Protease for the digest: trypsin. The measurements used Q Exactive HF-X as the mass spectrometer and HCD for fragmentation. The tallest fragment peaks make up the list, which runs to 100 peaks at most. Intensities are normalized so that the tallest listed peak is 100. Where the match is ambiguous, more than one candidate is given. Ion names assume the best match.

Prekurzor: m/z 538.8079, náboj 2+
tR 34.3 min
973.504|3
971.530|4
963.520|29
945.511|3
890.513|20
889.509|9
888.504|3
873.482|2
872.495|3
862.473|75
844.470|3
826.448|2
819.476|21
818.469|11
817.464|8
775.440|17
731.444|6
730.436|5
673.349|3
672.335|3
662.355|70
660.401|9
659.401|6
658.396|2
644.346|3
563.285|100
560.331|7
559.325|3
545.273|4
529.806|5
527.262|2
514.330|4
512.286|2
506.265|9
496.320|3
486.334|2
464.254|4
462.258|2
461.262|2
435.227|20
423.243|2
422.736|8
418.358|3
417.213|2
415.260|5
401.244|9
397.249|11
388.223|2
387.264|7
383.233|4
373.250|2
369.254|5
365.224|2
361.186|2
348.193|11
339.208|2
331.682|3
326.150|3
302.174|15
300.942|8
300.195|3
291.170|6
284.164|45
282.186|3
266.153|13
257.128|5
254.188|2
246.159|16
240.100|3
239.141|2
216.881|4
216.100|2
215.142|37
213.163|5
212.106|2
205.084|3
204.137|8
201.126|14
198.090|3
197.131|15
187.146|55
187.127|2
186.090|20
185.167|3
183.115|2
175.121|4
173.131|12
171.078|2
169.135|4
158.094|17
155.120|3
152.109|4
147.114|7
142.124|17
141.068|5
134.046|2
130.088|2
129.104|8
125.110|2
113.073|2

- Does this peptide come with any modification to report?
  No, nothing to report.

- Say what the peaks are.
  129.104 [y1-H2O] | 130.088 [y1-NH3] | 147.114 [y1] | 173.131 [internal SL-CO] | 183.115 [internal SL-H2O] | 185.167 [internal LV-CO] | 187.146 [a2] | 197.131 [b2-H2O] | 198.090 [internal GAS-H2O] | 201.126 [internal SL] | 204.137 [y2] | 213.163 [internal LV] | 215.142 [b2] | 216.100 [internal GAS] | 282.186 [internal SLV-H2O] | 284.164 [b3-H2O] | 291.170 [y3] | 300.195 [internal SLV] | 302.174 [b3] | 331.682 [y8++] | 348.193 [y4] | 387.264 [a4] | 388.223 [y9++] | 397.249 [b4-H2O] | 401.244 [internal TSLV] | 415.260 [b4] | 417.213 [y5-H2O] | 422.736 [y10-H2O++] | 435.227 [y5] | 486.334 [a5] | 496.320 [b5-H2O] | 506.265 [y6] | 514.330 [b5] | 529.806 [precursor-H2O++] | 545.273 [y7-H2O] | 563.285 [y7] | 644.346 [y8-H2O] | 662.355 [y8] | 775.440 [y9] | 844.470 [y10-H2O] | 862.473 [y10] | 873.482 [b10] | 945.511 [y11-H2O] | 963.520 [y11]

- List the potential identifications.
  ITSLVGASGSGK (99%)

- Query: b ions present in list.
  b2, b3, b4, b5 and b10.

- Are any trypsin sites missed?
  Missed cleavages: none.

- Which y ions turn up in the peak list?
  y1, y2, y3, y4, y5, y6, y7, y8, y9, y10 and y11.

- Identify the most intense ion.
  mz=563.285; ion=y7; description=the last 7 residues (GASGSGK), charge 1+